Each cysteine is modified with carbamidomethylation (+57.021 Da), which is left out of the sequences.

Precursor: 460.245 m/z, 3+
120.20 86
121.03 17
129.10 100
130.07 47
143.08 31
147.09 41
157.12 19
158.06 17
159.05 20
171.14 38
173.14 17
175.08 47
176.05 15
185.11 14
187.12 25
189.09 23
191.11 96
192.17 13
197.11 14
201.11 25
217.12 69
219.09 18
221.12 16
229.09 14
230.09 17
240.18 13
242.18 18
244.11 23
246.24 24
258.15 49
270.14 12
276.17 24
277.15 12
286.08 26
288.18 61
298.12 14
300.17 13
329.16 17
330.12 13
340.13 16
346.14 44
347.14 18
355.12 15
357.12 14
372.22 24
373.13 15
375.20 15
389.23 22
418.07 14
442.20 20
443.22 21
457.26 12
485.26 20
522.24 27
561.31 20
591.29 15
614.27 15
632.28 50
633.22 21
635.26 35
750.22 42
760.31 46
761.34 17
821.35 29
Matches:
- AFTDAIKAGDIEK [99%]
Elemental formula: C61H99N15O21
Calculated monoisotopic mass: 1377.7140 Da
Cleavages seen: 7 of 12
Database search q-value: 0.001
Neutral mass: 1377.713 Da
Marked peaks:
120.20 86 imm. F
121.03 17 ?
129.10 100 y_1-H2O
130.07 47 ?
143.08 31 ?
147.09 41 y_1
157.12 19 ?
158.06 17 ?
159.05 20 ?
171.14 38 ?
173.14 17 ?
175.08 47 ?
176.05 15 ?
185.11 14 ?
187.12 25 ?
189.09 23 ?
191.11 96 a_2
192.17 13 ?
197.11 14 ?
201.11 25 b_2-H2O
217.12 69 ?
219.09 18 b_2
221.12 16 ?
229.09 14 ?
230.09 17 ?
240.18 13 ?
242.18 18 ?
244.11 23 ?
246.24 24 ?
258.15 49 ?
270.14 12 ?
276.17 24 y_2
277.15 12 ?
286.08 26 ?
288.18 61 ?
298.12 14 ?
300.17 13 ?
329.16 17 ?
330.12 13 ?
340.13 16 ?
346.14 44 ?
347.14 18 ?
355.12 15 ?
357.12 14 ?
372.22 24 ?
373.13 15 ?
375.20 15 ?
389.23 22 y_3
418.07 14 ?
442.20 20 ?
443.22 21 ?
457.26 12 ?
485.26 20 ?
522.24 27 ?
561.31 20 y_5
591.29 15 ?
614.27 15 ?
632.28 50 y_6
633.22 21 y_6 M+1
635.26 35 ?
750.22 42 ?
760.31 46 y_7
761.34 17 y_7 M+1
821.35 29 ?

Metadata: The sample was prepared from Escherichia coli. Peptides were generated by digestion with trypsin. MS/MS acquired on Orbitrap Fusion Lumos. Low-resolution MS/MS; allow 0.5 m/z on fragment masses.